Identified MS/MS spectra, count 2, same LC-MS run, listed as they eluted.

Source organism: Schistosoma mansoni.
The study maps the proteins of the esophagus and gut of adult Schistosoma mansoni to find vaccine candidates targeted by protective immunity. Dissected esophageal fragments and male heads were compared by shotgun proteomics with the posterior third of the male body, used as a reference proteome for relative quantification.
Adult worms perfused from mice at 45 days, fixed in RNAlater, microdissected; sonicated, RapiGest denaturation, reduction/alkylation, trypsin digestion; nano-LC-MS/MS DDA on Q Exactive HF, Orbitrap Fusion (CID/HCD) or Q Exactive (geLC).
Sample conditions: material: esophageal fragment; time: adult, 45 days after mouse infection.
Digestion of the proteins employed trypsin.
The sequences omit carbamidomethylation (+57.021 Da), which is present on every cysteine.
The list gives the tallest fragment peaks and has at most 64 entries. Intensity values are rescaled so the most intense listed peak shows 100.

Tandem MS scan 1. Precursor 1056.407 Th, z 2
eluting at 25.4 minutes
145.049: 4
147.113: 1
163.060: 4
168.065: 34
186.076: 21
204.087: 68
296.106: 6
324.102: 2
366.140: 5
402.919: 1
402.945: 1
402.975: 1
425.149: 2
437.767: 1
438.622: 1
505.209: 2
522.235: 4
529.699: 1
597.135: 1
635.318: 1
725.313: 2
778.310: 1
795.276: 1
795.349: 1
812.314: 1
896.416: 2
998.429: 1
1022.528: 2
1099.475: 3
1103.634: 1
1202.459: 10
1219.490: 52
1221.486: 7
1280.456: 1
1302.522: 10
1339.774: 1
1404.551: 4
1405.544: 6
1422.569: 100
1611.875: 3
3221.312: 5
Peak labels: 147.11 (y1 +K); 522.24 (y4 +NCT); 635.32 (y5 +L); 795.35 (y6 +C); 324.10 (b2 +CY); 425.15 (b3 +T); 812.31 (b6 +CLN); 505.21 (y4-NH3); 795.28 (b6-NH3); 296.11 (a2); 168.07 (HexNAc-2H2O); 186.08 (HexNAc-H2O); 204.09 (HexNAc); 366.14 (HexHexNAc); 1219.49 (Y0); 1422.57 (Y1)
ID: CYTCLN[Glycan:HexNAc2Hex3]CTK (very likely, 90%)
Modifications: an N-glycan of composition HexNAc2Hex3 on N6
Cleavages seen: 6 of 8

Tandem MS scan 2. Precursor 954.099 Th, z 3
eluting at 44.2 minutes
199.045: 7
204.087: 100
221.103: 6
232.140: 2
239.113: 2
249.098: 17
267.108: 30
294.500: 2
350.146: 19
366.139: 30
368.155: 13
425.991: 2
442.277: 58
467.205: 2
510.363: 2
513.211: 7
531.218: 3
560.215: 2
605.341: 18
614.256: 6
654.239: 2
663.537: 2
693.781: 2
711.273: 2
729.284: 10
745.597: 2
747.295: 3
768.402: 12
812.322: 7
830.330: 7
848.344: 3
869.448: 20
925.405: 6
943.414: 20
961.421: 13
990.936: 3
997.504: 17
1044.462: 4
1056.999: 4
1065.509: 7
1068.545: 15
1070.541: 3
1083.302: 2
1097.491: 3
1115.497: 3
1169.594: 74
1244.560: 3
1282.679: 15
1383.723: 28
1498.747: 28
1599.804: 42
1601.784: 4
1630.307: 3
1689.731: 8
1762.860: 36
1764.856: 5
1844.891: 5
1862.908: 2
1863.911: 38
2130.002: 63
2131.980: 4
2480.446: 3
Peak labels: 232.14 (y2 +GR); 442.28 (y4 +PL); 605.34 (y5 +Y); 768.40 (y6 +Y); 869.45 (y7 +T); 997.50 (y8 +Q); 1068.55 (y9 +A); 1169.59 (y10 +T); 1282.68 (y11 +I); 1383.72 (y12 +T); 1498.75 (y13 +D); 1599.80 (y14 +T); 1762.86 (y15 +Y); 1863.91 (y16 +T); 267.11 (b2 +EH); 368.16 (b3 +T); 531.22 (b4 +Y); 747.30 (b6 +TD); 848.34 (b7 +T); 961.42 (b8 +I); 249.10 (b2-H2O); 350.15 (b3-H2O); 513.21 (b4-H2O); 614.26 (b5-H2O); 729.28 (b6-H2O); 830.33 (b7-H2O); 943.41 (b8-H2O); 1044.46 (b9-H2O); 1115.50 (b10-H2O); 239.11 (a2); 204.09 (HexNAc); 366.14 (HexHexNAc); 1065.51 (Y0²⁺); 2130.00 (Y0)
ID: EHTYTDTITAQTYYPLGR with O-linked sugar of composition HexNAc2Hex2 (+730.264 Da); the site is not settled (very likely, 90%)